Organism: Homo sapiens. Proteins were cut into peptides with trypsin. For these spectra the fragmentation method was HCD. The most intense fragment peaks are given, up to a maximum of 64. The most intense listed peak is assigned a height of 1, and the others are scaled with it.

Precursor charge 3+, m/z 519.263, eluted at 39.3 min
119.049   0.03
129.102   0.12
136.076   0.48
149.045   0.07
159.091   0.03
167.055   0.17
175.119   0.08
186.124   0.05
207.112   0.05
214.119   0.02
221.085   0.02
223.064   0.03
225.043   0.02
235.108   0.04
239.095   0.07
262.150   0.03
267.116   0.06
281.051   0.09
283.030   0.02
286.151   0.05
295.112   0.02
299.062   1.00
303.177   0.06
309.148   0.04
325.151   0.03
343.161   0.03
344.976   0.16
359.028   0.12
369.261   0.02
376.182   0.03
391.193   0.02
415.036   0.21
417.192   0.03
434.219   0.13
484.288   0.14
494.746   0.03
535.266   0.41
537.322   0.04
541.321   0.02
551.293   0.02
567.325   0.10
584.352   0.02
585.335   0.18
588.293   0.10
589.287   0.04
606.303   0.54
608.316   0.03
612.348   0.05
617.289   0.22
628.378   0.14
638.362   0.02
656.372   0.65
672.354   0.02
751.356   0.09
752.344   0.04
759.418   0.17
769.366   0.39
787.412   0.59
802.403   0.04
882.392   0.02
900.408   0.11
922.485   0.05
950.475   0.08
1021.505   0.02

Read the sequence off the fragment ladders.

The precursor, m/z 519.263 with charge state 3+, has neutral mass 1554.767 Da.

The y series goes from the C-terminus, and its starting value is water plus a proton (19.018):
y1 175.119: +156.101 = R
y2 303.177: +128.058 = Q
y3 434.219: +131.042 = M
y4 535.266: +101.047 = T
y5 606.303: +71.037 = A
y6 769.366: +163.063 = Y
y7 900.408: +131.042 = M
Last y ion to whole peptide (MH+): 655.37 = a stretch of undetermined residues

In the b series, reading runs from the N-terminus and begins at a proton (1.007):
b? 369.261: +368.254 = a stretch of undetermined residues
b? 484.288: +115.027 = D
b? 585.335: +101.047 = T
b? 656.372: +71.037 = A
b? 787.412: +131.040 = M
b? 950.475: +163.063 = Y
b? 1021.505: +71.030 = A

The steps fix <gap 368.254>DTAMYATMQR, where a mass stands for residues that they leave open.

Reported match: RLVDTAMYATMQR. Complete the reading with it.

The gap of 368.254 is RLV, calculated 368.254.
Whole peptide: calculated 1554.765 Da, measured 1554.767.

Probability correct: 99%
Fragment ions:
136.076: imm Y
175.119: y1
207.112: int YA-CO
235.108: int YA
267.116: int MY-CO
286.151: y2-NH3
295.112: int MY
303.177: y2
369.261: b3
376.182: y6-H2O²⁺
417.192: y3-NH3
434.219: y3
484.288: b4
535.266: y4
567.325: b5-H2O
585.335: b5
588.293: y5-H2O
606.303: y5
628.378: a6
638.362: b6-H2O
656.372: b6
751.356: y6-H2O
752.344: y6-NH3
759.418: a7
769.366: y6
787.412: b7
882.392: y7-H2O
900.408: y7
922.485: a8
950.475: b8
1021.505: b9